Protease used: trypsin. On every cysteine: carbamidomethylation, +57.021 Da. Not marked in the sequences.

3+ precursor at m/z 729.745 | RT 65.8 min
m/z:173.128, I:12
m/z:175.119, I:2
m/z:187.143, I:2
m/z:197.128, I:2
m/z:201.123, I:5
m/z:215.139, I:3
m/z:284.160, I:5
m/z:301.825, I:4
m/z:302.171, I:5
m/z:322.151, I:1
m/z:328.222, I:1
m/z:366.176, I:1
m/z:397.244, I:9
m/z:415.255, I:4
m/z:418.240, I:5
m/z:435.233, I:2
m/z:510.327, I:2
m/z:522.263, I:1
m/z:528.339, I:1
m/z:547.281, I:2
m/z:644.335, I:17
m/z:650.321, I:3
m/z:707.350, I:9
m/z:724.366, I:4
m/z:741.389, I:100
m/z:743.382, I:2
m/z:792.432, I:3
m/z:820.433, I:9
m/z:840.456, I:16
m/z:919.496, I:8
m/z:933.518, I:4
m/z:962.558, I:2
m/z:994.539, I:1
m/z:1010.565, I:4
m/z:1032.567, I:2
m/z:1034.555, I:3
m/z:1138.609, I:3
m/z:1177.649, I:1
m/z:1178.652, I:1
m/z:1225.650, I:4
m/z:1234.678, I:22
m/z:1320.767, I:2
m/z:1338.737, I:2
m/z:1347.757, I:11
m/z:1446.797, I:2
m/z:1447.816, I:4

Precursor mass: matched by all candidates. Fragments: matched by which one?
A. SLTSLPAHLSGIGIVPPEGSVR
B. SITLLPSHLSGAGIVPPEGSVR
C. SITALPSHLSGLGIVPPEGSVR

Answer: B
Matched b and y ions per candidate: 12 for A, 18 for B and 12 for C.

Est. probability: 0.99
Explained peaks: 173.128 (a(2)), 175.119 (y(1)), 187.143 (internal-IT-CO), 197.128 (internal-VP), 201.123 (b(2)), 215.139 (internal-IT), 284.160 (b(3)-H2O), 302.171 (b(3)), 322.151 (internal-PSH), 328.222 (internal-ITL), 397.244 (b(4)-H2O), 415.255 (b(4)), 418.240 (y(4)), 435.233 (internal-LPSH), 510.327 (b(5)-H2O), 522.263 (internal-PSHLS), 528.339 (b(5)), 547.281 (y(5)), 644.335 (y(6)), 724.366 (y(7)-NH3), 741.389 (y(7)), 840.456 (y(8)), 962.558 (b(9)), 1010.565 (y(10)), 1138.609 (y(12)), 1177.649 (b(12)), 1178.652 (b(12) 13C), 1225.650 (y(13)), 1234.678 (b(13)), 1338.737 (y(14)), 1347.757 (b(14))